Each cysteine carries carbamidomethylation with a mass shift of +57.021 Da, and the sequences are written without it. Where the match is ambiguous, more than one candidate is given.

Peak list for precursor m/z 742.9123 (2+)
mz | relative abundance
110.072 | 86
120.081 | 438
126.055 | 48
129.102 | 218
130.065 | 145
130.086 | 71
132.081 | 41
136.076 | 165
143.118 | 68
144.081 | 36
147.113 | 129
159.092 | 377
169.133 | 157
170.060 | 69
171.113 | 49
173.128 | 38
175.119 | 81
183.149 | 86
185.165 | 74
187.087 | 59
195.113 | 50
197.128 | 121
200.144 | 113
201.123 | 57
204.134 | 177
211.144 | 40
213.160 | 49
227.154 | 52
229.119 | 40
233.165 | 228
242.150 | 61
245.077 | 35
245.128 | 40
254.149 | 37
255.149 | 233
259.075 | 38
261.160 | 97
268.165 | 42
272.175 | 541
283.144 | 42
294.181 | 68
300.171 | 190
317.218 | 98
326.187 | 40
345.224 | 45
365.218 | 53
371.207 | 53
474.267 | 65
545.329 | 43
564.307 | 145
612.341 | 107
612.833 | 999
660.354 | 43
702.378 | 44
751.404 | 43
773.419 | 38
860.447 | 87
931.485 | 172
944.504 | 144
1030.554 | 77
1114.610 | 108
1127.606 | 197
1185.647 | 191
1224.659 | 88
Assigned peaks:
129.102  y1-18
130.086  y1-17
147.113  y1
159.092  imm. W
204.134  y2
242.150  internal-LAG
272.175  a2
300.171  b2
317.218  y3
371.207  b3
545.329  y5
660.354  y6
944.504  y9
1114.610  y11
1185.647  y12
Candidate: WLAGLGNLDEVIGK
Posterior probability: 99%
Modified residues: none
Mass error: +4.4 ppm
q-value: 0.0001
Observed mass: 1483.810 Da

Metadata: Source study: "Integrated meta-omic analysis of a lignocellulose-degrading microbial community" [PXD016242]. Conditions of this sample: organism: SEM1b microbial consortium (Ruminiclostridium thermocellum, Coprothermobacter proteolyticus, Methanothermobacter thermautotrophicus and others); material: cells from culture; medium: spruce cellulose medium; time: 23 h. Enzymatic digestion was performed using trypsin. MS instrument: Q Exactive | fragmentation: HCD.